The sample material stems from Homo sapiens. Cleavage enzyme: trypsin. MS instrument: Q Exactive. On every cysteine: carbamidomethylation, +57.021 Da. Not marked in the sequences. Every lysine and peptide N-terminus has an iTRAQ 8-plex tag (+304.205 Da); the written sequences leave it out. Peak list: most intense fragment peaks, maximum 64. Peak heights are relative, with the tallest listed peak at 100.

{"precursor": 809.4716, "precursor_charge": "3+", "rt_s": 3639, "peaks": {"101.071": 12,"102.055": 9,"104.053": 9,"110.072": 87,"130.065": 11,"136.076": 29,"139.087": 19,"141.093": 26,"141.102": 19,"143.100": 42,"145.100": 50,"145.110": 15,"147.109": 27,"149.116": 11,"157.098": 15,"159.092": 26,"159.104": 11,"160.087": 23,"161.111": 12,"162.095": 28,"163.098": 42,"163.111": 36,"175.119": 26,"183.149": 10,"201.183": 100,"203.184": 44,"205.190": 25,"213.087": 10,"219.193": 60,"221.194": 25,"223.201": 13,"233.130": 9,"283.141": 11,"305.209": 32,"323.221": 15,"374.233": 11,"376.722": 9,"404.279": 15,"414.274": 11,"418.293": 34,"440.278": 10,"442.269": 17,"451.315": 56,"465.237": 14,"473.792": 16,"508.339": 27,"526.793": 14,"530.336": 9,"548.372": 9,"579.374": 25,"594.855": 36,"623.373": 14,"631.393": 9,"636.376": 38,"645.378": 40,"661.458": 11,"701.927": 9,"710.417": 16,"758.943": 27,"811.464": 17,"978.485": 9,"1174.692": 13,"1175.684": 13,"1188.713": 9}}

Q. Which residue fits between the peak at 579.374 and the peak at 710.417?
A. The spacing comes out at 131.043. That corresponds to methionine (M), residue mass 131.040.

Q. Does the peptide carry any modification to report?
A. No.

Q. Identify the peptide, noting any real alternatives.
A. FRPLQLETINVTMAGK [very strong, 99%]

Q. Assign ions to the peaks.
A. 451.315 is y1+, 508.339 is y2+, 579.374 is y3+, 710.417 is y4+, 811.464 is y5+, 473.792 is b5++, 530.336 is b6++, 1188.713 is b7+, 594.855 is b7++, 645.378 is b8++, 701.927 is b9++, 758.943 is b10++, 636.376 is b8-H2O++, 101.071 is Imm-Q, 102.055 is Imm-E, 104.053 is Imm-M

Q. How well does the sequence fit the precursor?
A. The m/z calculates to 809.4732, so the error is -1.9 ppm.